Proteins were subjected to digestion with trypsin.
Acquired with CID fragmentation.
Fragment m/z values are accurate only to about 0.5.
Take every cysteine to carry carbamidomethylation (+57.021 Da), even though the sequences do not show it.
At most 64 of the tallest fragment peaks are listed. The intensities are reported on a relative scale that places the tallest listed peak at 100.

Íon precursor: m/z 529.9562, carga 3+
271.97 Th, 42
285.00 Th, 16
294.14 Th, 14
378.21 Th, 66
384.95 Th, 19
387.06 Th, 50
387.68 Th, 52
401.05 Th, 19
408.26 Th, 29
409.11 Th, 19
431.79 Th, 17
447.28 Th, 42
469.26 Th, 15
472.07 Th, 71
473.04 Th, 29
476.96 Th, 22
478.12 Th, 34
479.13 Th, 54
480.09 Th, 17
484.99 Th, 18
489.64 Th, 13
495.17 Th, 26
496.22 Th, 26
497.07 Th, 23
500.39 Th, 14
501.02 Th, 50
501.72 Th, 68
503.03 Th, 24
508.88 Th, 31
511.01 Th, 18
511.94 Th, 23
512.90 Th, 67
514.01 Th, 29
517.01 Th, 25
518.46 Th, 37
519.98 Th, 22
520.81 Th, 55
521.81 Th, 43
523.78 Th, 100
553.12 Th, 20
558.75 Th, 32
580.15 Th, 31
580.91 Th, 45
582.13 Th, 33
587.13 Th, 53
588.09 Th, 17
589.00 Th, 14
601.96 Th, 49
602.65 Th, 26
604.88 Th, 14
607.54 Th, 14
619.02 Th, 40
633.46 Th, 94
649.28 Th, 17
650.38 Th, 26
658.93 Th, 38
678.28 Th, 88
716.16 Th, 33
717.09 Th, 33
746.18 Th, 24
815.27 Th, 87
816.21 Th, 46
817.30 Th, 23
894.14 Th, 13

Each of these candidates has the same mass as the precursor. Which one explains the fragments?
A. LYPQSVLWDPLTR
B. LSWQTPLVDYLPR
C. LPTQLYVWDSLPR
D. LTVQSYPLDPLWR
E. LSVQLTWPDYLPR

(C)
Matched fragment ions of the b and y series: 3 for A, 3 for B, 10 for C, 0 for D and 4 for E.

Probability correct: 0.99
Peak identities:
271.97  y2
294.14  y5^2 or b3-H2O
384.95  y3
387.68  y6^2
408.26  b7^2
472.07  y4
473.04  y4 M+1
501.02  b8^2
518.46  y8^2
523.78  precursor-H2O^3
553.12  b5
558.75  b9^2
587.13  y5
588.09  y5 M+1
658.93  b11^2
716.16  b6
815.27  b7
816.21  b7 M+1